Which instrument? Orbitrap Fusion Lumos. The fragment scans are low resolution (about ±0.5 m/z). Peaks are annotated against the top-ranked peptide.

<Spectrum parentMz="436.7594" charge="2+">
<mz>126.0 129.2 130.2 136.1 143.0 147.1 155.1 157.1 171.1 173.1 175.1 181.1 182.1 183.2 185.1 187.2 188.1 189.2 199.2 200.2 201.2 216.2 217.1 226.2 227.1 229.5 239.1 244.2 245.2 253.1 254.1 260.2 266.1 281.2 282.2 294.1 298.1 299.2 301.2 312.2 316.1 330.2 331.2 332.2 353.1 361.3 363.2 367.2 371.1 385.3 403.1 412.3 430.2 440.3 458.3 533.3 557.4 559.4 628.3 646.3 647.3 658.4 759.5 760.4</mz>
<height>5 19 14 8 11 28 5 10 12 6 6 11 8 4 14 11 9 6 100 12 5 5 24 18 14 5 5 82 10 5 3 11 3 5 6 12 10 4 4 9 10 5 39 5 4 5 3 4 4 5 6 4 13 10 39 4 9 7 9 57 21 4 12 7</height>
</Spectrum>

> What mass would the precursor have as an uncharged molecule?
It is 871.504 Da, since (m/z − 1.00728) × 2 gives that value.

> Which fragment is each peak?
y1+ +K[Acetyl] 189.2, y2+ +A 260.2, y3+ +T 361.3, y4+ +P 458.3, y5+ +T 559.4, y6+ +S 646.3, y7+ +I 759.5, y1-H2O+ 171.1, y4-H2O+ 440.3, y6-H2O+ 628.3, a2+ 199.2, y6+ M+1 647.3, y7+ M+1 760.4

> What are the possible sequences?
LISTPTAK[Acetyl]
Confidence in the match: confident
Also possible: none

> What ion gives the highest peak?
It is a2+ at m/z 199.2: the first 2 residues (LI), charge 1+, minus CO.